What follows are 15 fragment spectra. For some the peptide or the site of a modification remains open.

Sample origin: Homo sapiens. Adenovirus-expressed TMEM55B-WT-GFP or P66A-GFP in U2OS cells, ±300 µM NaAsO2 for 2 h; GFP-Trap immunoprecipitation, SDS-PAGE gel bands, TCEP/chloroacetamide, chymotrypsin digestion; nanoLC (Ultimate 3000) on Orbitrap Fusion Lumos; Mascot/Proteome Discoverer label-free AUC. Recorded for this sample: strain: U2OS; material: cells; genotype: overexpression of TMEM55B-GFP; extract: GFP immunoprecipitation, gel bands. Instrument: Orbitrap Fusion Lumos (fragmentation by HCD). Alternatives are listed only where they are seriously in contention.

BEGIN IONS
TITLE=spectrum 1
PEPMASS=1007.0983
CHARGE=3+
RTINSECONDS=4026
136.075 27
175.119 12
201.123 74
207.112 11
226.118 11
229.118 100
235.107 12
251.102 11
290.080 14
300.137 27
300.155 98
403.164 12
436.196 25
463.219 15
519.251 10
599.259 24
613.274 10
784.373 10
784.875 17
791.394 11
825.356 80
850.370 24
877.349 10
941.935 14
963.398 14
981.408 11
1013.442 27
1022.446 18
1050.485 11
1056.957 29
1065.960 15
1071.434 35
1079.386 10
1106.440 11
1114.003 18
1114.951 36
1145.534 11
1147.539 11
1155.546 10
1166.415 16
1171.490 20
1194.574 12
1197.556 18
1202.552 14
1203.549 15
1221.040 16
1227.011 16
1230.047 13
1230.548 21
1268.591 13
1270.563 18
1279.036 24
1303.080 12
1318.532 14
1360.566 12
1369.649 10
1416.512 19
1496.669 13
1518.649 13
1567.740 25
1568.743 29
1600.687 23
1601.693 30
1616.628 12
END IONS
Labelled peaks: {"136.075": "Imm-Y", "175.119": "y1", "201.123": "a2", "207.112": "internal-AY-CO", "226.118": "internal-PQ", "229.118": "b2", "235.107": "internal-AY", "251.102": "internal-YS", "300.137": "y4^2", "300.155": "b3", "436.196": "y3", "463.219": "b4", "599.259": "y4", "613.274": "internal-PQYHS", "791.394": "b7", "825.356": "y6", "877.349": "y14^2", "981.408": "y8-H3PO4", "1022.446": "y17-H3PO4^2", "1065.960": "y18-H3PO4^2", "1071.434": "y17^2", "1079.386": "y8", "1106.440": "y18-NH3^2", "1114.951": "y18^2", "1166.415": "y9", "1171.490": "y19^2", "1227.011": "y20-NH3^2", "1230.047": "y21-H3PO4^2", "1230.548": "y21-H3PO4^2 M+1", "1279.036": "y21^2", "1318.532": "y11-H3PO4", "1360.566": "y22^2", "1416.512": "y11", "1518.649": "y13-H3PO4", "1616.628": "y13"}
Proposed sequence: DLAYSQLSPQYHSLSYSSS[+79.9663]PEYTC[+57.0215]R
Confidence: 75%
Also possible: DLAYSQLSPQYHSLSYSS[+79.9663]SPEYTC[+57.0215]R - 20%
Localization is not certain.

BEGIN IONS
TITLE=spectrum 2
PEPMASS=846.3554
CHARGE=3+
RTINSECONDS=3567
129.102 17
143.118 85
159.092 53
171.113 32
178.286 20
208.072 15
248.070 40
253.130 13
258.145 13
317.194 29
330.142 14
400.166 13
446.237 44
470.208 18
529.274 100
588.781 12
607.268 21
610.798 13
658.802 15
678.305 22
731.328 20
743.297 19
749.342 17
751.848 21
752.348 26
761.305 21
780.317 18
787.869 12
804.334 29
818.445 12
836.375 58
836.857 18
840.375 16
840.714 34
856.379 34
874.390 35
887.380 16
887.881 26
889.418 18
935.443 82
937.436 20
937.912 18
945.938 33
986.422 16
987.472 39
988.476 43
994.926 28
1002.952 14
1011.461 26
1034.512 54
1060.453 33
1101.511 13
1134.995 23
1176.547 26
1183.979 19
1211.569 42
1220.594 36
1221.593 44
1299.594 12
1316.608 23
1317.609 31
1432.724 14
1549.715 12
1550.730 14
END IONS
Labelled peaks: {"143.118": "a2", "171.113": "b2", "258.145": "b3", "317.194": "y3", "400.166": "b4-H2O", "529.274": "y5", "588.781": "y10^2", "731.328": "y13-H3PO4^2", "780.317": "y13^2", "787.869": "y14-H3PO4^2", "804.334": "y7", "836.857": "y14^2", "887.380": "y15^2", "887.881": "y15^2 M+1", "937.912": "y16^2", "945.938": "y17-H3PO4^2", "986.422": "y17-NH3^2", "994.926": "y17^2", "1011.461": "y18-H3PO4^2", "1060.453": "y18^2", "1134.995": "y20-H3PO4^2", "1176.547": "y10", "1183.979": "y20^2"}
Proposed sequence: GISC[+57.0215]MNTTLSES[+79.9663]PFKC[+57.0215]DPDAAR
Confidence: 65%
Also possible: GISC[+57.0215]MNTTLS[+79.9663]ESPFKC[+57.0215]DPDAAR - 30%
Localization is not certain.

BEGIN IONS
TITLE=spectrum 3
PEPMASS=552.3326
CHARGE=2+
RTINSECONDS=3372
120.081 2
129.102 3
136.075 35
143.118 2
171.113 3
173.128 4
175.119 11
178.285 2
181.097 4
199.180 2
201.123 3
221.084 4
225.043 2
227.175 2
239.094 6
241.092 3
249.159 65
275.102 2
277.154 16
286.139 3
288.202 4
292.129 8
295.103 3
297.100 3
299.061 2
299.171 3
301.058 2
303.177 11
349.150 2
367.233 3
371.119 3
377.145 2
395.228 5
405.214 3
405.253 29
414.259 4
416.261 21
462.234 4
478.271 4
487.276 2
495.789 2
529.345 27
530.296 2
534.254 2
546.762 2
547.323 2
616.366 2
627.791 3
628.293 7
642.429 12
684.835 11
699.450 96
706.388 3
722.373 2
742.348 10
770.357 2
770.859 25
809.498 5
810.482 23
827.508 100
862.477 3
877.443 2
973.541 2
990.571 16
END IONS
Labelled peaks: {"136.075": "Imm-Y", "143.118": "internal-GL-CO", "171.113": "internal-GL", "175.119": "y1", "199.180": "internal-LL-CO", "227.175": "internal-LL", "249.159": "a2", "277.154": "b2", "292.129": "internal-YQ", "299.171": "internal-QGL", "303.177": "y2", "349.150": "internal-YQG", "405.214": "b3", "414.259": "y7^2", "416.261": "y3", "462.234": "b4", "487.276": "y8-NH3^2", "495.789": "y8^2", "529.345": "y4", "642.429": "y5", "699.450": "y6", "810.482": "y7-NH3", "827.508": "y7", "973.541": "y8-NH3", "990.571": "y8"}
Proposed sequence: LYQGLLLQR
Confidence: 99%
Also possible: nothing close
Elemental formula: C51H86N14O13
Error: +0.7 ppm
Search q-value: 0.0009

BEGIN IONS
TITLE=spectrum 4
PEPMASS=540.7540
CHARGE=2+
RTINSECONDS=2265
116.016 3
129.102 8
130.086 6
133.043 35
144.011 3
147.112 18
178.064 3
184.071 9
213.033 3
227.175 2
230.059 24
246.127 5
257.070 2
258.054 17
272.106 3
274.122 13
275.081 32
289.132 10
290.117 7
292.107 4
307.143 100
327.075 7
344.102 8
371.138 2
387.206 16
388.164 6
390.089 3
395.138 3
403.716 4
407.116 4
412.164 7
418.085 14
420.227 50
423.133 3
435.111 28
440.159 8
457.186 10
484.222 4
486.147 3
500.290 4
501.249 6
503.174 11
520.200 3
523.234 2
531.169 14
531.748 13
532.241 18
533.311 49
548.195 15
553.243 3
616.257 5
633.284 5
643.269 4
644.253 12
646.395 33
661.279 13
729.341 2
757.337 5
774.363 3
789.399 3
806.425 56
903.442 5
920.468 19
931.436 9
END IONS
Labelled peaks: {"129.102": "y1-H2O", "130.086": "y1-NH3", "133.043": "a1", "147.112": "y1", "227.175": "internal-LL", "246.127": "internal-C[+57.0215]L-CO", "257.070": "b2-H2O", "258.054": "b2-NH3", "274.122": "internal-C[+57.0215]L", "275.081": "b2", "289.132": "y2-H2O", "290.117": "y2-NH3", "307.143": "y2", "387.206": "internal-C[+57.0215]LL", "388.164": "internal-NC[+57.0215]L", "403.716": "y6^2", "407.116": "a3", "418.085": "b3-NH3", "420.227": "y3", "435.111": "b3", "500.290": "internal-C[+57.0215]LLI", "501.249": "internal-NC[+57.0215]LL", "520.200": "a4", "531.169": "b4-NH3", "531.748": "precursor-H2O^2", "532.241": "precursor-NH3^2", "533.311": "y4", "548.195": "b4", "633.284": "a5", "643.269": "b5-H2O", "644.253": "b5-NH3", "646.395": "y5", "661.279": "b5", "757.337": "b6-NH3", "774.363": "b6", "789.399": "y6-NH3", "806.425": "y6", "903.442": "y7-NH3", "920.468": "y7"}
Proposed sequence: C[+57.0215]NC[+57.0215]LLIC[+57.0215]K
Confidence: 99%
Also possible: nothing close
Elemental formula: C43H77N13O13S3
Error: +0.8 ppm
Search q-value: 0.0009

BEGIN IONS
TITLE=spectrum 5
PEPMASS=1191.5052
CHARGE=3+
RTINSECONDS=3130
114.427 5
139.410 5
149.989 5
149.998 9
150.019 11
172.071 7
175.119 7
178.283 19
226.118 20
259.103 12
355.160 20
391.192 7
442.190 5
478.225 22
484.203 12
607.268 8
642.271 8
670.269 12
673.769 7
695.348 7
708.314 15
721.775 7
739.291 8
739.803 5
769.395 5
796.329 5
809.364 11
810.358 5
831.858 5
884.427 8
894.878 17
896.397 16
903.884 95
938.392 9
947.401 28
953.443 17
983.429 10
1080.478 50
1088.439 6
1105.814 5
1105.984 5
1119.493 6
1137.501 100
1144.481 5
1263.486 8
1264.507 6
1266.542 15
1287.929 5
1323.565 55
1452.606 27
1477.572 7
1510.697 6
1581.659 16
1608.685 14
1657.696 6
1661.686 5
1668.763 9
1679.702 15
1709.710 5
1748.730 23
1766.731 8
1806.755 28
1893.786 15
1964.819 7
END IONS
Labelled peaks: {"172.071": "b2", "175.119": "y1", "226.118": "internal-PQ", "259.103": "b3", "355.160": "internal-PQE", "391.192": "y3", "442.190": "internal-SPQE", "478.225": "y4", "484.203": "internal-PQEE", "607.268": "y5", "670.269": "internal-PQEEGE", "673.769": "b13-H2O^2", "708.314": "y6", "739.291": "b14-H2O^2", "769.395": "b8", "796.329": "b15-NH3^2", "809.364": "y7", "884.427": "b9", "894.878": "y17-H2O^2", "896.397": "y8", "903.884": "y17^2", "938.392": "y18-H2O^2", "947.401": "y18^2", "953.443": "b10-H3PO4", "983.429": "y9", "1080.478": "y10", "1119.493": "y11-H2O", "1137.501": "y11", "1263.486": "b12", "1266.542": "y12", "1323.565": "y13", "1452.606": "y14", "1477.572": "b14-H2O", "1510.697": "b15-H3PO4", "1581.659": "y15", "1608.685": "b15", "1657.696": "y31^2", "1661.686": "b16-H2O", "1668.763": "b17-H3PO4", "1679.702": "b16", "1709.710": "y16", "1748.730": "b17-H2O", "1766.731": "b17", "1806.755": "y17", "1893.786": "y18", "1964.819": "y19"}
Proposed sequence: NGSPSLGRDS[+79.9663]PDTMLASPQEEGEGPSSTTESSER
Confidence: 95%
Also possible: nothing close
Elemental formula: C138H223N42O65PS
Error: +1.2 ppm
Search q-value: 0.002

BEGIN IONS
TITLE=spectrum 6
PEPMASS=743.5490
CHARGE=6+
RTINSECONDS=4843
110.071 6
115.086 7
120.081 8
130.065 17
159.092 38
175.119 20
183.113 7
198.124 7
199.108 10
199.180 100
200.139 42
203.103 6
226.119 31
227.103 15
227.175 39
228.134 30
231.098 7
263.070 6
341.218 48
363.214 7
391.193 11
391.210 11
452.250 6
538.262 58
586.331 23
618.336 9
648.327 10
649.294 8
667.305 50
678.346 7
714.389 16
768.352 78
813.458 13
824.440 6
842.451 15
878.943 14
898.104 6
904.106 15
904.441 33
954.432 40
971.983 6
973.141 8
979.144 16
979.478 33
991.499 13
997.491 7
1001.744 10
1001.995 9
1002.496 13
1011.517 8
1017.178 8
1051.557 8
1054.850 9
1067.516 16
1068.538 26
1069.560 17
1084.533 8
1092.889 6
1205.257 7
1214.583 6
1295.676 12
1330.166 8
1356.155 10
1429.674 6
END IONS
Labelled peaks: {"110.071": "Imm-H", "120.081": "Imm-F", "159.092": "Imm-W", "175.119": "y1", "198.124": "internal-PQ-CO", "199.108": "internal-PE-CO", "199.180": "a2", "200.139": "internal-IN-CO", "203.103": "internal-TE-CO", "226.119": "internal-PQ", "227.103": "internal-PE", "227.175": "b2", "228.134": "internal-IN", "231.098": "internal-TE", "341.218": "b3", "391.193": "y3", "391.210": "internal-GPVH", "452.250": "internal-PGPLS", "538.262": "y4", "649.294": "y5-H2O", "667.305": "y5", "768.352": "y6", "904.106": "y23^3", "904.441": "y23^3 M+1", "954.432": "y7", "979.144": "y25^3", "979.478": "y25^3 M+1", "1067.516": "y8", "1214.583": "y9", "1429.674": "y11"}
Proposed sequence: IINLGPVHPGPLSPEPQPMGVRVICGHCKNTFLWTEFTDR
Confidence: 90%
Also possible: nothing close
Elemental formula: C201H311N55O54S3
Error: +1.4 ppm
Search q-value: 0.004

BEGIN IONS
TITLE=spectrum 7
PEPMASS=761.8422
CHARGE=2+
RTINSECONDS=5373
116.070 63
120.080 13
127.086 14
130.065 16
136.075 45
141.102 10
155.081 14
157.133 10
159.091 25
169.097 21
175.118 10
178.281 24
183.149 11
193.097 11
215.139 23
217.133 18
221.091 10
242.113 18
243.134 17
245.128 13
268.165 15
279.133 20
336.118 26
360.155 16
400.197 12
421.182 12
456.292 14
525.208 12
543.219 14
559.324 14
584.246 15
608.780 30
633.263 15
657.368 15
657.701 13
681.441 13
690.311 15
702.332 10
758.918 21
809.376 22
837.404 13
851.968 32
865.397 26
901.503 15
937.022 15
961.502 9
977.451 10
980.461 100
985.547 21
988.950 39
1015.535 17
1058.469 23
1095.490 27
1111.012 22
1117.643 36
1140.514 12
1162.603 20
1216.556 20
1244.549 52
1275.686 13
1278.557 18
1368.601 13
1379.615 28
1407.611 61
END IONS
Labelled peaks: {"116.070": "y1", "120.080": "Imm-F", "127.086": "a2", "136.075": "Imm-Y", "155.081": "b2", "159.091": "Imm-W", "242.113": "b3", "279.133": "y2", "360.155": "internal-DPF", "525.208": "b5-H2O", "543.219": "b5", "702.332": "internal-PFRDW", "865.397": "y6-H2O", "980.461": "y7", "1058.469": "b9", "1095.490": "y8", "1216.556": "a10", "1244.549": "b10", "1368.601": "y10", "1379.615": "a11", "1407.611": "b11"}
Proposed sequence: GPSWDPFRDWYP
Confidence: 99%
Also possible: nothing close
Elemental formula: C74H91N17O19
Error: +1.4 ppm
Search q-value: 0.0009

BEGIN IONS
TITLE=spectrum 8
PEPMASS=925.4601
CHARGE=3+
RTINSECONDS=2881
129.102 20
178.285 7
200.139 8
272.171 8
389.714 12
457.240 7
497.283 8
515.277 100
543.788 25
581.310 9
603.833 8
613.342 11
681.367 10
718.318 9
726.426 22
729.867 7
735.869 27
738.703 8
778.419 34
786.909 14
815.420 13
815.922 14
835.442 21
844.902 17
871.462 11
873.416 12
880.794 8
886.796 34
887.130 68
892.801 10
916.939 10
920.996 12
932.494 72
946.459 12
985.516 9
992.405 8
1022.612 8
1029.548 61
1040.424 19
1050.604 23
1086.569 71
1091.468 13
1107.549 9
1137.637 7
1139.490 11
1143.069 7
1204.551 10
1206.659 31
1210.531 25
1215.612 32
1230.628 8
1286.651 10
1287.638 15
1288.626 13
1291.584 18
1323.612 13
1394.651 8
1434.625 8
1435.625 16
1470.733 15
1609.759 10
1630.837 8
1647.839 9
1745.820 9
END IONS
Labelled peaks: {"200.139": "b2", "272.171": "y2", "389.714": "y8^2", "457.240": "b5", "497.283": "y5", "515.277": "y11^2", "543.788": "y12^2", "603.833": "b12-H3PO4^2", "613.342": "b6", "681.367": "y7", "726.426": "b7", "735.869": "y16^2", "778.419": "y8", "835.442": "y9", "844.902": "b16^2", "873.416": "b17^2", "892.801": "precursor-H3PO4^3", "932.494": "y10", "1022.612": "a10", "1029.548": "y11", "1050.604": "b10", "1086.569": "y12", "1137.637": "b11", "1206.659": "b12-H3PO4", "1215.612": "y13", "1286.651": "y14", "1470.733": "y16", "1647.839": "b17-H3PO4", "1745.820": "b17"}
Proposed sequence: AKAADRLPNLSS[+79.9663]PSAEGPPGPPSGPAPR
Confidence: 98%
Also possible: nothing close
Elemental formula: C116H189N36O41P
Error: +1.3 ppm
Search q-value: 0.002

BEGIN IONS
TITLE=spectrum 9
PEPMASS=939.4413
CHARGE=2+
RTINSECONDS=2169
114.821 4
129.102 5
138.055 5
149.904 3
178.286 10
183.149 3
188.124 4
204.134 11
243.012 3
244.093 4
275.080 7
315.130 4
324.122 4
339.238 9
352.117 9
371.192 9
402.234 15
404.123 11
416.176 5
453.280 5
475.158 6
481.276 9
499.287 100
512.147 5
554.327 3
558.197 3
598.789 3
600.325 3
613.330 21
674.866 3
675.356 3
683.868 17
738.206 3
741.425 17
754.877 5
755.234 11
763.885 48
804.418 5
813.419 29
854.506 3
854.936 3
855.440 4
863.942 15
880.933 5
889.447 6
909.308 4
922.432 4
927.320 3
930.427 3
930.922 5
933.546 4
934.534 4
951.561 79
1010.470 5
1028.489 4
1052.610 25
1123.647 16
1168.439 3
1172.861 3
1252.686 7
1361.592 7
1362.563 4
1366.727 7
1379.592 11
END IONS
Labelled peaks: {"129.102": "y1-H2O", "204.134": "y2", "244.093": "internal-NE", "275.080": "internal-C[+57.0215]N", "315.130": "internal-NEA", "324.122": "a3", "339.238": "internal-PIK", "352.117": "b3", "402.234": "y4", "404.123": "internal-C[+57.0215]NE", "416.176": "internal-NEAT", "453.280": "internal-PIKN", "475.158": "internal-C[+57.0215]NEA", "481.276": "y5-H2O", "499.287": "y5", "512.147": "b4", "613.330": "y6", "674.866": "y13-H2O^2", "675.356": "y13-NH3^2", "683.868": "y13^2", "738.206": "b6-NH3", "741.425": "y7", "754.877": "y14-H2O^2", "755.234": "b6", "763.885": "y14^2", "804.418": "y15-H2O^2", "813.419": "y15^2", "854.506": "y8", "854.936": "y16-H2O^2", "855.440": "y16-H2O^2 M+1", "863.942": "y16^2", "909.308": "b8-H2O", "927.320": "b8", "930.427": "precursor-H2O^2", "930.922": "precursor-NH3^2", "933.546": "y9-H2O", "934.534": "y9-NH3", "951.561": "y9", "1052.610": "y10", "1123.647": "y11", "1252.686": "y12", "1361.592": "b12-H2O", "1362.563": "b12-NH3", "1366.727": "y13", "1379.592": "b12"}
Proposed sequence: C[+47.9847]TVC[+57.0215]NEATPIKNPPTGK
Confidence: 90%
Also possible: nothing close
Elemental formula: C76H128N22O29S2
Error: +1.1 ppm

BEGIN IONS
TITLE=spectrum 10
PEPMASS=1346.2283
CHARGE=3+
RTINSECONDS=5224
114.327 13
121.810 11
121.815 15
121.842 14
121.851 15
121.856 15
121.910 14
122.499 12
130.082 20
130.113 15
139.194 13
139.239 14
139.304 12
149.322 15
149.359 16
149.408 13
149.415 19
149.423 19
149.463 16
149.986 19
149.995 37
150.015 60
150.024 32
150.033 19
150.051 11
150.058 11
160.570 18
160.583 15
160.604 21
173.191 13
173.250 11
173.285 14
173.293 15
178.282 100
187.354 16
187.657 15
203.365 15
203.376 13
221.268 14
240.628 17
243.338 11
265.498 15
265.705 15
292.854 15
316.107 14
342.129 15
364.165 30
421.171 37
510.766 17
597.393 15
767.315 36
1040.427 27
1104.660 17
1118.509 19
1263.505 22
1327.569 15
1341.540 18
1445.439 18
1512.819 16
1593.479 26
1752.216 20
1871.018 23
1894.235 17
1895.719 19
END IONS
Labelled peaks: {"364.165": "y3", "421.171": "b4", "767.315": "y7", "1040.427": "y9", "1327.569": "y12"}
Proposed sequence: FSGEIPDDQMAHSSFFPDEYFTC[+57.0215]SSLC[+57.0215]LSC[+57.0215]GVGC[+57.0215]K as its M+1 isotope
Confidence: 60%
Also possible: another sequence or form - 40%

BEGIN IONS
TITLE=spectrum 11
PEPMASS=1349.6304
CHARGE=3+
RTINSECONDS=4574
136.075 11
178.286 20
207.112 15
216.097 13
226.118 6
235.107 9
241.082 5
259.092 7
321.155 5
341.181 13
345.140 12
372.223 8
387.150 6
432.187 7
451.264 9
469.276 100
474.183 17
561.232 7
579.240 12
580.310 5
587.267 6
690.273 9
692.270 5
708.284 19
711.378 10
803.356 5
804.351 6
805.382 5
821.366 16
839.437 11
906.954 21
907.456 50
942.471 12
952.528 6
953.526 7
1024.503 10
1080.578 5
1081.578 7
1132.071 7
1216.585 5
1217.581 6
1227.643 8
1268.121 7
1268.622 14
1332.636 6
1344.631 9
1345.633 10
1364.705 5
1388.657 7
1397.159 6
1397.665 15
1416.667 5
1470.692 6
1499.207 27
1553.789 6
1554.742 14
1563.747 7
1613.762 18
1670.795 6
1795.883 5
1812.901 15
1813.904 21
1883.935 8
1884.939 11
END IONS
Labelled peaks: no ion series assigned
Proposed sequence: no reliable match

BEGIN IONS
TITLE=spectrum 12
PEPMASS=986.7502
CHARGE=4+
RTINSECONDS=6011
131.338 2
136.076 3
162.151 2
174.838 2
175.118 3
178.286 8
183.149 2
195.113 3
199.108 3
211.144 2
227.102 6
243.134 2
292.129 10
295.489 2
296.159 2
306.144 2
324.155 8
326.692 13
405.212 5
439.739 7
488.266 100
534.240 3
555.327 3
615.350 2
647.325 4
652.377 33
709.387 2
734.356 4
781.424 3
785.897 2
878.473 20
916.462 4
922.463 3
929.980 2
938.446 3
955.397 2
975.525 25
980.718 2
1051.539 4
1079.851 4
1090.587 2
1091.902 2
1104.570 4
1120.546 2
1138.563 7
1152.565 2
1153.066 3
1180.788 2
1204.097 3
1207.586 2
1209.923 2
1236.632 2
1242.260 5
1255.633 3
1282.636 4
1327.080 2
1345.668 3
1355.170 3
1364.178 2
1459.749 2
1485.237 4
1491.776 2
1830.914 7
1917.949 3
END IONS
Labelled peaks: {"136.076": "Imm-Y", "175.118": "y1", "183.149": "internal-LP-CO", "195.113": "internal-PP", "199.108": "internal-EP-CO", "211.144": "internal-LP", "227.102": "internal-EP", "243.134": "internal-LE", "292.129": "b2", "306.144": "internal-EPP-H2O", "324.155": "internal-EPP", "326.692": "y6^2", "405.212": "b3", "439.739": "y8^2", "488.266": "y9^2", "534.240": "internal-PIYC[+57.0215]", "555.327": "y5", "615.350": "b5", "647.325": "internal-PIYC[+57.0215]L", "652.377": "y6", "734.356": "internal-PIYC[+57.0215]LS", "781.424": "y7", "878.473": "y8", "938.446": "b7", "975.525": "y9", "1104.570": "y10", "1120.546": "b9-H2O", "1138.563": "b9", "1255.633": "b21^2", "1355.170": "b23-NH3^2"}
Proposed sequence: YQLPIYC[+57.0215]LSPPVNLLLEHTEEESLEPPEPPPSVR as its M+1 isotope
Confidence: 60%
Also possible: YQLPIYC[+57.0215]LSPPVN[+0.9840]LLLEHTEEESLEPPEPPPSVR - 20%; another sequence or form - 20%
Deamidation and a 13C precursor both add about 1 Da.

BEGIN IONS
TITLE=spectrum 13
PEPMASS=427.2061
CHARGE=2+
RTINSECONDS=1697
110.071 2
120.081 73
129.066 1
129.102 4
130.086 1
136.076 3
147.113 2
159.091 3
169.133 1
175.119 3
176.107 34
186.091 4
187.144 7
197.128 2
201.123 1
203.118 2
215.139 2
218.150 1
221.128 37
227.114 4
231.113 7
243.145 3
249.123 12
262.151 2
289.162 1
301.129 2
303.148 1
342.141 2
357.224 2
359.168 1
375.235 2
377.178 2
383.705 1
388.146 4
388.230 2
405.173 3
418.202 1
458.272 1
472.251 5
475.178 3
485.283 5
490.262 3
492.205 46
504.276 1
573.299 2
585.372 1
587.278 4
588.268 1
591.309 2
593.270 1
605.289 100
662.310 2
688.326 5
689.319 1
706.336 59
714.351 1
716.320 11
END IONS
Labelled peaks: {"120.081": "Imm-F", "187.144": "internal-TI-CO", "197.128": "internal-TI-H2O", "201.123": "internal-IS", "215.139": "internal-TI", "221.128": "a2", "231.113": "b2-H2O", "249.123": "b2", "303.148": "y5^2", "357.224": "internal-ISR", "359.168": "internal-SRD", "388.146": "y3-NH3", "405.173": "y3", "418.202": "precursor-H2O^2", "458.272": "internal-TISR", "472.251": "internal-ISRD", "475.178": "y4-NH3", "492.205": "y4", "587.278": "y5-H2O", "588.268": "y5-NH3", "605.289": "y5", "688.326": "y6-H2O", "706.336": "y6"}
Proposed sequence: FTISRDD
Confidence: 95%
Also possible: nothing close
Elemental formula: C36H56N10O14
Error: -0.1 ppm
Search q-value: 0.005

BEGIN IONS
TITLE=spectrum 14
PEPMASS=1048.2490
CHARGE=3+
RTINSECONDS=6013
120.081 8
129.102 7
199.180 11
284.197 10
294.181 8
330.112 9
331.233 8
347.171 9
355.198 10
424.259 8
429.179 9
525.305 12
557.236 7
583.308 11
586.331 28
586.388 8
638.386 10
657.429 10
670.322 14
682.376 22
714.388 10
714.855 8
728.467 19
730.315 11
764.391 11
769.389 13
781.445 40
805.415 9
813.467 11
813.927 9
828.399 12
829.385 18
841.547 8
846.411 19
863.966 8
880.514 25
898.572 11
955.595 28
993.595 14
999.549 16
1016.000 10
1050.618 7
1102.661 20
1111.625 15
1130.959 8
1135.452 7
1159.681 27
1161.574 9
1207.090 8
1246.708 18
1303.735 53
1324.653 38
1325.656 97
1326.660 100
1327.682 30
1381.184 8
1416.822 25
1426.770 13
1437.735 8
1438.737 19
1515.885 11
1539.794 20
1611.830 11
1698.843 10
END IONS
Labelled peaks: {"120.081": "Imm-F", "129.102": "y1-H2O", "331.233": "y3", "347.171": "b3", "355.198": "internal-PEK", "583.308": "internal-PEKLD", "586.388": "y6", "657.429": "y7", "682.376": "internal-PEKLDV", "714.855": "b13^2", "728.467": "y8", "730.315": "b7-NH3", "764.391": "b14^2", "805.415": "b15-NH3^2", "813.927": "b15^2", "828.399": "b8-H2O", "829.385": "b8-NH3", "841.547": "y9", "846.411": "b8", "898.572": "y10", "955.595": "y11", "1102.661": "y12", "1159.681": "y13", "1246.708": "y14", "1303.735": "y15", "1416.822": "y16", "1515.885": "y17"}
Proposed sequence: QAFSANQVPEKLDVVVIGSGFGGLAAAAILAK as its M+1 isotope
Confidence: 99%
Also possible: nothing close
Elemental formula: C143H233N37O42
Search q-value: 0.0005

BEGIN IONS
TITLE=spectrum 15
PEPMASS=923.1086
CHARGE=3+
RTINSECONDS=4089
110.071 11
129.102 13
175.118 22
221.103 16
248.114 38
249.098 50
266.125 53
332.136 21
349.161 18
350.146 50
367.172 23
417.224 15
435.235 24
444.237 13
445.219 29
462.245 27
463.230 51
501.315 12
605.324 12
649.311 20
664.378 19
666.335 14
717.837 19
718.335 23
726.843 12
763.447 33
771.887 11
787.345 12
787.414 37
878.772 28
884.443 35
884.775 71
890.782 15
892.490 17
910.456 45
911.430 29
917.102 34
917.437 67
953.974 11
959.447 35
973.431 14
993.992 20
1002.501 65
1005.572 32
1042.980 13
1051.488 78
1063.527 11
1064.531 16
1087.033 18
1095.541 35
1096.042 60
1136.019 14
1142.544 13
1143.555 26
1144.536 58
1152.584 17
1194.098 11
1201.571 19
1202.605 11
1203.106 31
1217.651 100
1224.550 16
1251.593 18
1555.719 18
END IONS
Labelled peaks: {"110.071": "Imm-H", "175.118": "y1", "248.114": "b2-H2O", "249.098": "b2-NH3", "266.125": "b2", "349.161": "b3-H2O", "350.146": "b3-NH3", "367.172": "b3", "462.245": "b4-H2O", "463.230": "b4-NH3", "501.315": "y4", "649.311": "b5-NH3", "664.378": "y5", "666.335": "b5", "726.843": "b13-H3PO4^2", "763.447": "y6", "892.490": "y7", "910.456": "y16-H3PO4^2", "917.102": "precursor-H2O^3", "917.437": "precursor-NH3^3", "953.974": "y17-H3PO4^2", "959.447": "y16^2", "1002.501": "y18-H3PO4^2", "1005.572": "y8", "1042.980": "y18-NH3^2", "1051.488": "y18^2", "1095.541": "y19-H3PO4^2", "1096.042": "y19-H3PO4^2 M+1", "1136.019": "y19-NH3^2", "1144.536": "y19^2", "1202.605": "y21-H3PO4^2", "1217.651": "y10", "1251.593": "y21^2", "1555.719": "y13"}
Proposed sequence: QHTIWPSPHQGNS[+79.9663]PDLEVYNVIR
Confidence: 95%
Also possible: nothing close
Elemental formula: C120H180N35O39P
Error: +4.5 ppm
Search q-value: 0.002